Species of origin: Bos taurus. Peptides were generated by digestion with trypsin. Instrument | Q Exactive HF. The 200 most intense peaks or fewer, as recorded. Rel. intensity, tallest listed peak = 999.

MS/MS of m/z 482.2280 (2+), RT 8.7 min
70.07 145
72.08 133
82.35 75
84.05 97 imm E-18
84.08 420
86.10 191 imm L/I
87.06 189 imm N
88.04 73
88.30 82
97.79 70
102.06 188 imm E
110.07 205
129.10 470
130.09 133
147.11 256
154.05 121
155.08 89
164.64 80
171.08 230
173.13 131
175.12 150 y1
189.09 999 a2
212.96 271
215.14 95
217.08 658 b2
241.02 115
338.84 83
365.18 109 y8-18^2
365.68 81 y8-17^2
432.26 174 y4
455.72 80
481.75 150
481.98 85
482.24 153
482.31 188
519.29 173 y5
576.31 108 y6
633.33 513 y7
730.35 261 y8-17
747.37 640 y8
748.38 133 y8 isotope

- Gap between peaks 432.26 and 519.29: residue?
  Measured gap 87.03 versus residue mass 87.03: a match to serine (S).

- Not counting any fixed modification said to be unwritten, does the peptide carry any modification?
  No.

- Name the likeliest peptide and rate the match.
    SENGGSGSLR (confident, 99%)

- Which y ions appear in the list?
  y1, y4, y5, y6, y7 and y8.

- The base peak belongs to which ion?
  m/z 189.09 corresponds to a2, i.e. the first 2 residues (SE), charge 1+, minus CO.